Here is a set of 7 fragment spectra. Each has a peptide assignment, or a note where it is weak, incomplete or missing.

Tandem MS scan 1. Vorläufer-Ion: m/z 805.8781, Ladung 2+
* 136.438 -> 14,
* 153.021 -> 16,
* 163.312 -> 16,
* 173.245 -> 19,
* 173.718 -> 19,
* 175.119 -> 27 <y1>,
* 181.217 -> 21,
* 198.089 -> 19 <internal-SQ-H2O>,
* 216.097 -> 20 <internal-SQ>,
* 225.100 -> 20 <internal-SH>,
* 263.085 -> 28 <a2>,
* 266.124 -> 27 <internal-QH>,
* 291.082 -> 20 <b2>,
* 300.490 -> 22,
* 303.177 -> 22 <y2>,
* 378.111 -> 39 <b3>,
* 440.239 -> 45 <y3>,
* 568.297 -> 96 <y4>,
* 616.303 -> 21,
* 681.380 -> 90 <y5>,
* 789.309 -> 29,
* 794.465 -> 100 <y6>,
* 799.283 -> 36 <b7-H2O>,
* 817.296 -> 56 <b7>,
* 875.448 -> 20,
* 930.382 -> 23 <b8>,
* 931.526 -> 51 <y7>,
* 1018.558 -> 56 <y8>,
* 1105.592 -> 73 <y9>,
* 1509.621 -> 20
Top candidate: C[Pyro-carbamidomethyl]FSQSSHLIQHQR
Est. probability: 0.75
Close rivals: something unlisted, 0.25

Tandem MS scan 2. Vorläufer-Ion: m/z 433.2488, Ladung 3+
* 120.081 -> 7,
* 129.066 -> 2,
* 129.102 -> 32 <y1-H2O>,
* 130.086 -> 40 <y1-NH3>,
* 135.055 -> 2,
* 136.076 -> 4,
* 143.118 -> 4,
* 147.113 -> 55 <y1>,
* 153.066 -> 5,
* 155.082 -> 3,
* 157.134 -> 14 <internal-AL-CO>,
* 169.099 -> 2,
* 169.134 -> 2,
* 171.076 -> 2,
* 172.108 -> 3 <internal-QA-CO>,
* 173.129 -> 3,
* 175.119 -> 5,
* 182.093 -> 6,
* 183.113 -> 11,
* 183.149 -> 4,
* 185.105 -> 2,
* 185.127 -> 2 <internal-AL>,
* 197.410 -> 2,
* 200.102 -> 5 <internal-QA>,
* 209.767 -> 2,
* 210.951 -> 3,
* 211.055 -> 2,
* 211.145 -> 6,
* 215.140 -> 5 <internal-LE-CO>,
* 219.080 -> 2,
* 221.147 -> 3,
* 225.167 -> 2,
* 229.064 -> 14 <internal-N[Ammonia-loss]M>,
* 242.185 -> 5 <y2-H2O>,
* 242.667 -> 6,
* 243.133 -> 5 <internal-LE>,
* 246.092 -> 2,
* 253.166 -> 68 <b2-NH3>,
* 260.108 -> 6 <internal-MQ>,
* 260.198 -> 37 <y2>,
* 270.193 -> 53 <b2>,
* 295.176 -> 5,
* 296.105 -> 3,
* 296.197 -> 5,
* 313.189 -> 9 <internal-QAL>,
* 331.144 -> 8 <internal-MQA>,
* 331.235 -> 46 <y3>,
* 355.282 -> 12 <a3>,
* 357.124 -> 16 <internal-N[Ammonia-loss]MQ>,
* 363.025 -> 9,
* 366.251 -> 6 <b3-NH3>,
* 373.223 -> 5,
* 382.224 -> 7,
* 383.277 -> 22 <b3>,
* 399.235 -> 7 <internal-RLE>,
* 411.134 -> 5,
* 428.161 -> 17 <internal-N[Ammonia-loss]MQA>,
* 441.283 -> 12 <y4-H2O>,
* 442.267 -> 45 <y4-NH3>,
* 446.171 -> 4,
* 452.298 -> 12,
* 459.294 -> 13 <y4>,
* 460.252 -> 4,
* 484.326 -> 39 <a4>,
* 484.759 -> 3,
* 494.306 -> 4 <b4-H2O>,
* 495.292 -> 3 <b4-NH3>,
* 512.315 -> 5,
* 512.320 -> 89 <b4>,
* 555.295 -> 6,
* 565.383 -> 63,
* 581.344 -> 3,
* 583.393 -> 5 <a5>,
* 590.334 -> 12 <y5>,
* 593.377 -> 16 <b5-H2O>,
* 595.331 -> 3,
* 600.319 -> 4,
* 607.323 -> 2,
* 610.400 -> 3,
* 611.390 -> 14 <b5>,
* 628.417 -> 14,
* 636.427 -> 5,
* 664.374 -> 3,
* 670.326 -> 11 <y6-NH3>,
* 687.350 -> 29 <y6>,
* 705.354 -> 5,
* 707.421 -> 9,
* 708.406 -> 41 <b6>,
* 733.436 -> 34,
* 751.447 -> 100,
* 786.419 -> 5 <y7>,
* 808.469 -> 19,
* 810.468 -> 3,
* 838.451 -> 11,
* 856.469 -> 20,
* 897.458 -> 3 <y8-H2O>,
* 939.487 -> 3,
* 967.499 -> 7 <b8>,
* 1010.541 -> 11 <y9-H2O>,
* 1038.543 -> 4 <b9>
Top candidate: LRLEVN[Ammonia-loss]MQALK
Est. probability: 0.75
Close rivals: something unlisted, 0.25

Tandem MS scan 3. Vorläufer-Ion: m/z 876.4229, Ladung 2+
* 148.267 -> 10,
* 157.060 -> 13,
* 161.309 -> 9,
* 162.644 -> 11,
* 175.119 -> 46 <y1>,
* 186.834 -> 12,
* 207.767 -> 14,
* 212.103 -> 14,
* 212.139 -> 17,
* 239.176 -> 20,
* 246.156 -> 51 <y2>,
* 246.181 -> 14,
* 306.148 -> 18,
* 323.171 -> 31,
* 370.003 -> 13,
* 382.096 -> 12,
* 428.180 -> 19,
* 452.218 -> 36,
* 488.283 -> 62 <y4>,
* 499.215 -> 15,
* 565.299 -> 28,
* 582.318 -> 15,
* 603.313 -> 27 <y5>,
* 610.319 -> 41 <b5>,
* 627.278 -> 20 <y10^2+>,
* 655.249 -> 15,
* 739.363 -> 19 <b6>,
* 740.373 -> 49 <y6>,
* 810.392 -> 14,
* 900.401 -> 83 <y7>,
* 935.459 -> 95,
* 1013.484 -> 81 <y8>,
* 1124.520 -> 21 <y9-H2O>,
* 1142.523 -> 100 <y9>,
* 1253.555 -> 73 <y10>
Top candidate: KQELE[Dehydrated]EIC[Carbamidomethyl]HDLEAR
Est. probability: 0.80
Close rivals: KQELEE[Dehydrated]IC[Carbamidomethyl]HDLEAR, 0.05

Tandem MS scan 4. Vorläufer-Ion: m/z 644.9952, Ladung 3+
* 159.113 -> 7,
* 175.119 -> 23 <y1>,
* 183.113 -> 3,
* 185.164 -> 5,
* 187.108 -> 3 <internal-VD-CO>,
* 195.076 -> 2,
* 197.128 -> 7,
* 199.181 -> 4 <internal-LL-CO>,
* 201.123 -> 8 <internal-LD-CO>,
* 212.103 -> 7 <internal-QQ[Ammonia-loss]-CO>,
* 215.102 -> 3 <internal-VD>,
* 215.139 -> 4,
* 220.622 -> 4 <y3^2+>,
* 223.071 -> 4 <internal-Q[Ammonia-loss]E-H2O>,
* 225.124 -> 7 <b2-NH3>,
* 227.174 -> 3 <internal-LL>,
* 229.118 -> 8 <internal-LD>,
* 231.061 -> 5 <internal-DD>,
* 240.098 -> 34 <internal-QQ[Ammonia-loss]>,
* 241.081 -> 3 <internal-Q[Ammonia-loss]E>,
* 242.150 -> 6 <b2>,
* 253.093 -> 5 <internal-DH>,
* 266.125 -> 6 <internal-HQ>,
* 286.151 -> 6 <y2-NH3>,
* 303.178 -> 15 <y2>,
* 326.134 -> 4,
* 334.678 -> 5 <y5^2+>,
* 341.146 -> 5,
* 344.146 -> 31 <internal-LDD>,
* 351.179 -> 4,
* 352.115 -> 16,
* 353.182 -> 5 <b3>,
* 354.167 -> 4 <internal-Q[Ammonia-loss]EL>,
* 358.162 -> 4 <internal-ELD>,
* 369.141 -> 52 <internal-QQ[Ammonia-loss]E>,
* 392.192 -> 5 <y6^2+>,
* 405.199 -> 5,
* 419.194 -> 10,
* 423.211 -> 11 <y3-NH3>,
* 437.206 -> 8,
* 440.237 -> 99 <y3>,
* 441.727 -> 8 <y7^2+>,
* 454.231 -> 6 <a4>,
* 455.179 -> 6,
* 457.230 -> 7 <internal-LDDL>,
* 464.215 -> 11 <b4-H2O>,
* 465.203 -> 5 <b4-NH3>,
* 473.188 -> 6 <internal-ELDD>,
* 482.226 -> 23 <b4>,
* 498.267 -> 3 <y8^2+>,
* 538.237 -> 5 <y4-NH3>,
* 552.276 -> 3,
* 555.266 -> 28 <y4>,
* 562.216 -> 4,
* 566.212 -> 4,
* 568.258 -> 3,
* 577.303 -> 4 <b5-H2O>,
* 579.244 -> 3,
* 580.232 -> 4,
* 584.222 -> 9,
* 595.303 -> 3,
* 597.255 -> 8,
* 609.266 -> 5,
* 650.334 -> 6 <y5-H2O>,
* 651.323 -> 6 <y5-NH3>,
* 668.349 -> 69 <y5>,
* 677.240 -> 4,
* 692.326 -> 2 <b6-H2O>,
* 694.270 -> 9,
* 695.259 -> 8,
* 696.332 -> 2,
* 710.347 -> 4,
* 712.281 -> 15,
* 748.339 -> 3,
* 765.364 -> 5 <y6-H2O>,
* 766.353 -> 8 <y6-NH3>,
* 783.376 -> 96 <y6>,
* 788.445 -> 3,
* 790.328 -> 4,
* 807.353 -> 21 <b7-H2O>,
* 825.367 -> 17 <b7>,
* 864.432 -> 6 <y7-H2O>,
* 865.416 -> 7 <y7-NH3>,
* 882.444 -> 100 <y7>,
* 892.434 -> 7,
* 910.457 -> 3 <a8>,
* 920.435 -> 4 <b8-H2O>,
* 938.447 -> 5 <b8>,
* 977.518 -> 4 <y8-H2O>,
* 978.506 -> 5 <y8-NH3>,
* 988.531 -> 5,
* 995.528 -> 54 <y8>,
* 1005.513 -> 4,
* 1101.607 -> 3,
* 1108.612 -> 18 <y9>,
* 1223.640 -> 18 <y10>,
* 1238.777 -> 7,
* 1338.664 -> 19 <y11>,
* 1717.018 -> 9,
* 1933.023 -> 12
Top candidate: LQQ[Ammonia-loss]ELDDLLVDLDHQR
Est. probability: 0.70
Close rivals: something unlisted, 0.30

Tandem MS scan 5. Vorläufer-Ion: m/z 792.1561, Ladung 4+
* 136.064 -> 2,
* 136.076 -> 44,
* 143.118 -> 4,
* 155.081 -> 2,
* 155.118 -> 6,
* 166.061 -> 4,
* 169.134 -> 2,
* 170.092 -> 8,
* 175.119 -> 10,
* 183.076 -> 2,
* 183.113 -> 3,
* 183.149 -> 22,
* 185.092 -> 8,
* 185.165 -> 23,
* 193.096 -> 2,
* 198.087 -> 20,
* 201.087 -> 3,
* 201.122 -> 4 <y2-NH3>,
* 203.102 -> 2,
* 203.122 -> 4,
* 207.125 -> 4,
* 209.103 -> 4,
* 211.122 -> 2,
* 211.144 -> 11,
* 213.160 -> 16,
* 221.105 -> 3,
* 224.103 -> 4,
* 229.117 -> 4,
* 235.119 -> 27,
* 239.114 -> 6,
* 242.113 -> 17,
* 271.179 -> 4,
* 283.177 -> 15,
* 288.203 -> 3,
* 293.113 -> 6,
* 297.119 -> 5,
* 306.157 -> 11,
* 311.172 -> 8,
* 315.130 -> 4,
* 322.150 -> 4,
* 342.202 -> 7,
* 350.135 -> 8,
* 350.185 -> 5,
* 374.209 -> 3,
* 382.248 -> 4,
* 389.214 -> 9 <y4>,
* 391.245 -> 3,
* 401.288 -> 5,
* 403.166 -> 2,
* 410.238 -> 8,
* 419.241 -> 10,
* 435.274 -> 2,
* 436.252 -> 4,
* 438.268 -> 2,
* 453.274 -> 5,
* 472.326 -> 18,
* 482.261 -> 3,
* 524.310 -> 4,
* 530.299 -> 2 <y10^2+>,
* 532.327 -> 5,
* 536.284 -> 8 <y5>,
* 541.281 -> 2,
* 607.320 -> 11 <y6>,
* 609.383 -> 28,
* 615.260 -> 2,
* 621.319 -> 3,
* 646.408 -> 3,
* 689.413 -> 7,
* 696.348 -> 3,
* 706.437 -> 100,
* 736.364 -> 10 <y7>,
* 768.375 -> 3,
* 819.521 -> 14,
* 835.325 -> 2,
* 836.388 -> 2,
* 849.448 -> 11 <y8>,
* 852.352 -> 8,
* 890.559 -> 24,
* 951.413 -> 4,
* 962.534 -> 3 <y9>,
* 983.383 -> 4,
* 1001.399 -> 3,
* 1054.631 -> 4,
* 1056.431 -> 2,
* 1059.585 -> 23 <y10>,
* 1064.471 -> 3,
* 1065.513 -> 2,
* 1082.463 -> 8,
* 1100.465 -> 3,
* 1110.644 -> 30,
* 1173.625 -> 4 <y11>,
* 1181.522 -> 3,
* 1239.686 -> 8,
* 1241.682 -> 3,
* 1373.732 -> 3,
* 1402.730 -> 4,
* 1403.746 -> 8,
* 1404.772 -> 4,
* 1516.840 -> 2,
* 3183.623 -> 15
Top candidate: EEATSGKMQGTLEDQIISANPLLEAFGNAK as its M+3 isotope
Est. probability: 0.85
Close rivals: something unlisted, 0.15
Chemical formula: C135H220N36O49S; Bonds covered: 8 of 29

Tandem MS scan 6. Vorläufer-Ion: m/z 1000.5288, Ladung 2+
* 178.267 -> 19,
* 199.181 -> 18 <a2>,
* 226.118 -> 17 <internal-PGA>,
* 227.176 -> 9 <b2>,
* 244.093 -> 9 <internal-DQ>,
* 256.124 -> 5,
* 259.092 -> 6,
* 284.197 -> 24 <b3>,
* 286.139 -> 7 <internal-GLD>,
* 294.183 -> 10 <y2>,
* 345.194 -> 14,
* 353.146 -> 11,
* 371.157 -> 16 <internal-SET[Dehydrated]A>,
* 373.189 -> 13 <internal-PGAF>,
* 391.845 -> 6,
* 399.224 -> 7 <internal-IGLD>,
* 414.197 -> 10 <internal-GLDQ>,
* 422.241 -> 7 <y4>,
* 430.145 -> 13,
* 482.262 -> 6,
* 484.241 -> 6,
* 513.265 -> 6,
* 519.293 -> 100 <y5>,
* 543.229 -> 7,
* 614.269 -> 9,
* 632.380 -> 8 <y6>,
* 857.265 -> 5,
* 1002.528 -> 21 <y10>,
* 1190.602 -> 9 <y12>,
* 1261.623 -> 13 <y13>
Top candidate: IIGLDQVAGMSET[Dehydrated]ALPGAFK
Est. probability: 0.15
Close rivals: IIGLDQVAGMS[Dehydrated]ETALPGAFK, 0.10; IIGLDQVAGMSE[Dehydrated]TALPGAFK, 0.10; something unlisted, 0.65

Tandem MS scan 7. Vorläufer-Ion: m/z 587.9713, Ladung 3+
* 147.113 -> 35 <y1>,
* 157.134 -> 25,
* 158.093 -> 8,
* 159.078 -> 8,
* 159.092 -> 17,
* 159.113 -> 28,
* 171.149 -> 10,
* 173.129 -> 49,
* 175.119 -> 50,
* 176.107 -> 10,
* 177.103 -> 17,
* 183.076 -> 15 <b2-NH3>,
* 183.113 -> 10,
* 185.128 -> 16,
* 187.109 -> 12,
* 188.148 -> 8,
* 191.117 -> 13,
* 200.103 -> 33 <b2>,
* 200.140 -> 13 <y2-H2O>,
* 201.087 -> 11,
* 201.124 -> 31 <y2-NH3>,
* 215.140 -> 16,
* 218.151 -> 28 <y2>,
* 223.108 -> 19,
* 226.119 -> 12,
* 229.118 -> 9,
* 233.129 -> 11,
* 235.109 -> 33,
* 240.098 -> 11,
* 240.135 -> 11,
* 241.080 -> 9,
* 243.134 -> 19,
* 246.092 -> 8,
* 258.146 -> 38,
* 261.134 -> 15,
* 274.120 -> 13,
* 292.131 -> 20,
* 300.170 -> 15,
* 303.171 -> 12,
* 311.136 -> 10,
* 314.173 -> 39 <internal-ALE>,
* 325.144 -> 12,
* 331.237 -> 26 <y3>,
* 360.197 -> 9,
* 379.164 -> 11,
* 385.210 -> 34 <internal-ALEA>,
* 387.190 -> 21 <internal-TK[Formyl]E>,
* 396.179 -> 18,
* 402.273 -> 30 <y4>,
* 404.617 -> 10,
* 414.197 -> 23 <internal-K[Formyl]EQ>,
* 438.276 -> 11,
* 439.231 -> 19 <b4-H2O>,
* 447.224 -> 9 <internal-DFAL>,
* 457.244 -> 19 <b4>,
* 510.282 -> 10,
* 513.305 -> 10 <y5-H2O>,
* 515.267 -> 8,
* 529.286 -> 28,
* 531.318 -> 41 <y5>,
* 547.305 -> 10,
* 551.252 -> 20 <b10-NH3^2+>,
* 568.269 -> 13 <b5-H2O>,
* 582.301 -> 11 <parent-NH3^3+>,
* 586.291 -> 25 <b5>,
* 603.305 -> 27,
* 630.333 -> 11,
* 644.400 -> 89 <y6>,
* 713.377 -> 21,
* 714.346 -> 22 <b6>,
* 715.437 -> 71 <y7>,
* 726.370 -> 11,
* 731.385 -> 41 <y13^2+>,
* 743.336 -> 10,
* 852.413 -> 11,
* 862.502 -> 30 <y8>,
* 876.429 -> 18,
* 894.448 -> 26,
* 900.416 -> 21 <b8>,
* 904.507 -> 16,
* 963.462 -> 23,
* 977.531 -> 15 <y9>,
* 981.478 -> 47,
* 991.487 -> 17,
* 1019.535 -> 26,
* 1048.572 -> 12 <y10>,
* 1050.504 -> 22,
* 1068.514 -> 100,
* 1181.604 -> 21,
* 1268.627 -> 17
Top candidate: AQTK[Formyl]EQADFALEALAK
Est. probability: 0.45
Close rivals: AQTK[Formyl]EQADFAIEALAK, 0.45

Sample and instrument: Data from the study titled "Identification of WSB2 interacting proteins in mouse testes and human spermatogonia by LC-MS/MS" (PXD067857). The study covers Homo sapiens and Mus musculus. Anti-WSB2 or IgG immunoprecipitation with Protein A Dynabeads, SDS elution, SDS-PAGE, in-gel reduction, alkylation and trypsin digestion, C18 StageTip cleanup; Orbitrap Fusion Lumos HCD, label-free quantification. Proteins were proteolysed with trypsin. Note that the instrument was Orbitrap Fusion Lumos. Note that fragments of known charge are reported as if singly charged.